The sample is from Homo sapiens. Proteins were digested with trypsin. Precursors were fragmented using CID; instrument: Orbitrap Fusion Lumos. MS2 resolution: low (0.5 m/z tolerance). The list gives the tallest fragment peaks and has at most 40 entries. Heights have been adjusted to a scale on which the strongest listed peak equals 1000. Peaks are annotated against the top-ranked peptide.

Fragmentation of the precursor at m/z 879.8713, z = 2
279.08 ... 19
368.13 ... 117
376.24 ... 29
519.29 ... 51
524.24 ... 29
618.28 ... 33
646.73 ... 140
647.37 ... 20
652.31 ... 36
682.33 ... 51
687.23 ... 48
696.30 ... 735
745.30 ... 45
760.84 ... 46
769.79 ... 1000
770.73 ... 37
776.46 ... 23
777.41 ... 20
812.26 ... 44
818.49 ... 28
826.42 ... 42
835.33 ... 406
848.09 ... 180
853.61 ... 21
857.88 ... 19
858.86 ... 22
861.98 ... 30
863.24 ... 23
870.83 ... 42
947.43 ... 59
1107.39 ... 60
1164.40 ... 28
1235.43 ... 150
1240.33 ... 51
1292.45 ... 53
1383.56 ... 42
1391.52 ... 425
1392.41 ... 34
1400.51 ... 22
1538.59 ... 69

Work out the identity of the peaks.
368.13 (y3), 519.29 (b2), 524.24 (y5), 652.31 (y7), 812.26 (y8), 818.49 (b5), 870.83 (precursor-H2O 2+), 947.43 (b6), 1107.39 (b7), 1164.40 (b8), 1235.43 (b9), 1240.33 (y12), 1292.45 (b10), 1391.52 (b11), 1392.41 (b11 M+1), 1400.51 (y13), 1538.59 (b12)

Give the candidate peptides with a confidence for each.
[+229.1629]-EC[+57.0215]PSDEC[+57.0215]GAGVFMA
Estimated probability: 99%

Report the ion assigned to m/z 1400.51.
That's y13 at m/z 1400.51, in other words the last 13 residues (CPSDECGAGVFMA), charge 1+.

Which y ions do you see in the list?
y3, y5, y7, y8, y12 and y13.

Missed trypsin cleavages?
The peptide contains none.

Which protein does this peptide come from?
Ubiquitin-ribosomal protein eS31 fusion protein (RPS27A, P62979), residues 120 to 133.